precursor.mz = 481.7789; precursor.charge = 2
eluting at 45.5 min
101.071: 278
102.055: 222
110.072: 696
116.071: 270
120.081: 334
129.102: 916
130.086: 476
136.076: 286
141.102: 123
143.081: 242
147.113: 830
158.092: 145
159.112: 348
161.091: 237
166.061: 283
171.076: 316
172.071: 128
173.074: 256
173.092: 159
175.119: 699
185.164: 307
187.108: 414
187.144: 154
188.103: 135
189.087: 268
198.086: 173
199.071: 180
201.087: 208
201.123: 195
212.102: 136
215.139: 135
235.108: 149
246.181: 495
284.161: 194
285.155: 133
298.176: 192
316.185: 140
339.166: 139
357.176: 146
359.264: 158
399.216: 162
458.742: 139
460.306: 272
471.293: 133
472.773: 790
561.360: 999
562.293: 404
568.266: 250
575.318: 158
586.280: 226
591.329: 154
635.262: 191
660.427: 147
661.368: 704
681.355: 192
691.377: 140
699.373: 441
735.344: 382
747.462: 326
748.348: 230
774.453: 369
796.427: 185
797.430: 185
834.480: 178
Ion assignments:
- y1, 147.113
- y2, 246.181
- y3, 359.264
- y5, 561.360
- y6, 660.427
- y7, 747.462
- y1-H2O, 129.102
- y1-NH3, 130.086
- b2-H2O, 198.086
- b2-NH3, 199.071
- b6-H2O, 586.280
- a1, 101.071
- a2, 188.103
- parent-H2O(2+), 472.773
- int. TTI-H2O, 298.176
- int. TTI, 316.185
Assignment: QSSVTTIVK
Match probability: 99%
Other candidates: none
Chemical formula: C41H75N11O15; Theoretical neutral mass: 961.5444 Da; Explained intensity: 35%; Bonds covered: 6 of 8; Source protein: Osmosensitive cation channel TMEM63C (Tmem63c, Q8CBX0); Position in protein: 369-377; Species: Mus musculus; Precursor neutral mass: 961.543 Da; Order taken from the database: Q1-S2

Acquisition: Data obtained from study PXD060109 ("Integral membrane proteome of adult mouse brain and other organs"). The sample was sourced from Mus musculus. Experimental condition: genotype: wild type; material: forebrain; extract: integral membrane fraction (carbonate-extracted); time: adult. Digestion protease: trypsin.